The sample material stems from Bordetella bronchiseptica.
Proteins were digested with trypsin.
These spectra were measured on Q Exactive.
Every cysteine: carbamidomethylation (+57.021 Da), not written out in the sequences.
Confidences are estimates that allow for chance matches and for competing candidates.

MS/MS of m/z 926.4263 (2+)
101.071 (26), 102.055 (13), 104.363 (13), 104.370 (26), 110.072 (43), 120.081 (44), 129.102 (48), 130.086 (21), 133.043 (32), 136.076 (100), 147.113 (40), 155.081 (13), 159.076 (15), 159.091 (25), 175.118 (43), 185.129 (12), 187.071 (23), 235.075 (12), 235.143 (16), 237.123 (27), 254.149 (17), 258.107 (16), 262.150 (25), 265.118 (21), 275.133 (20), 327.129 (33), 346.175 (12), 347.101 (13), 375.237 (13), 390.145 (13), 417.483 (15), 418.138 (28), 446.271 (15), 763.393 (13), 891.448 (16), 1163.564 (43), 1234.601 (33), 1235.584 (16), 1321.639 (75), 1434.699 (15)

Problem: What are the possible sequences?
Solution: ADACISAGNTGAWMAISR
Est. probability: 0.99

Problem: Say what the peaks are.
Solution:
- 133.043: Imm-C(cam)
- 159.076: a2
- 159.091: Imm-W
- 175.118: y1
- 187.071: b2
- 258.107: b3
- 262.150: y2
- 347.101: int. DAC
- 375.237: y3
- 390.145: a4
- 418.138: b4
- 446.271: y4
- 763.393: y6
- 891.448: y8
- 1163.564: y11
- 1234.601: y12
- 1321.639: y13
- 1434.699: y14

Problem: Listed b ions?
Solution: b2, b3 and b4.